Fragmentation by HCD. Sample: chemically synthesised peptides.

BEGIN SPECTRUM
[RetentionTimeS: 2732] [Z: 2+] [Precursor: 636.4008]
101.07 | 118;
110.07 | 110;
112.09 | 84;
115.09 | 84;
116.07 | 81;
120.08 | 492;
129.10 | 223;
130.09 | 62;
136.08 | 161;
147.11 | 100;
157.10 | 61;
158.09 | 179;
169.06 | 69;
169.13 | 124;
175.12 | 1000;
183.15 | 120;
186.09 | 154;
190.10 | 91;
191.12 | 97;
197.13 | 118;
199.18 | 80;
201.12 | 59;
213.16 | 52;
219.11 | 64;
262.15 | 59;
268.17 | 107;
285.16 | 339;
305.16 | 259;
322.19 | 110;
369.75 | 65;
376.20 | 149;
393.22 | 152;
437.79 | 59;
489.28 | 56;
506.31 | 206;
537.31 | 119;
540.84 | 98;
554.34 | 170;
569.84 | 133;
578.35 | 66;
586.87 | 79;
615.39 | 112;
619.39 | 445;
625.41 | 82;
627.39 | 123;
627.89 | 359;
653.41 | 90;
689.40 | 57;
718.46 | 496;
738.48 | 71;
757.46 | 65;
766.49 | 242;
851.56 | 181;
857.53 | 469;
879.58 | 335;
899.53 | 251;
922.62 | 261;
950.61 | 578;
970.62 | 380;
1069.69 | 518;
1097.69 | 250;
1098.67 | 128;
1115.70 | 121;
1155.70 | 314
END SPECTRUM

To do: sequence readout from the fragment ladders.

With a charge of 2+, the precursor at m/z 636.4008 amounts to 1270.787 Da as a neutral molecule.

y ions read from the C-terminal end; the starting point is water plus a proton (19.018):
y1 175.12: +156.10 = R
y2 322.19: +147.07 = F
y3 393.22: +71.03 = A
y4 506.31: +113.09 = L/I
y5 619.39: +113.08 = L/I
y6 718.46: +99.07 = V
y? 1115.70: +397.24 = an unresolved gap
Taking the last y ion from MH+ leaves 156.09 = a gap, perhaps R, or G + V

b-ion series, N-terminus onward, starting at 1.007 (a proton):
b? 157.10: +156.09 = a gap, perhaps R, or G + V
b? 285.16: +128.06 = Q
b? 554.34: +269.18 = a gap, perhaps L/I + R
b? 653.41: +99.07 = V
b? 766.49: +113.08 = L/I
b? 879.58: +113.09 = L/I
b? 950.61: +71.03 = A
b? 1097.69: +147.08 = F
From the end of the b ladder to the whole peptide (MH+, less water): 156.09 = R

Together the steps give <156.09>Q<269.18>VLLAFR, with each open stretch written as its mass. Leu and Ile weigh the same, so both are written L.

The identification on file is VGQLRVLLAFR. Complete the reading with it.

VG accounts for the 156.09 gap (calc. 156.090).
LR accounts for the 269.18 gap (calc. 269.185).
Total: 1270.787 Da calculated, 1270.787 Da from the precursor.

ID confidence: 0.99
Ion assignments: imm. Q at 101.07 | imm. R-NH3 at 112.09 | imm. F at 120.08 | a2 at 129.10 | b2 at 157.10 | y1-NH3 at 158.09 | y1 at 175.12 | GQ internal at 186.09 | AF-CO internal at 191.12 | VL internal at 213.16 | AF internal at 219.11 | b3 at 285.16 | y2-NH3 at 305.16 | y2 at 322.19 | y3-NH3 at 376.20 | y3 at 393.22 | y7 2+ at 437.79 | y4-NH3 at 489.28 | y4 at 506.31 | b5-NH3 at 537.31 | b10-NH3 2+ at 540.84 | b5 at 554.34 | y10-NH3 2+ at 578.35 | y10 2+ at 586.87 | y5 at 619.39 | precursor-H2O 2+ at 627.39 | precursor-NH3 2+ at 627.89 | b6 at 653.41 | y6 at 718.46 | b7 at 766.49 | y7-NH3 at 857.53 | b8 at 879.58 | a9 at 922.62 | b9 at 950.61 | y8-NH3 at 970.62 | a10 at 1069.69 | b10 at 1097.69 | y9-NH3 at 1098.67 | y9 at 1115.70 | y10-NH3 at 1155.70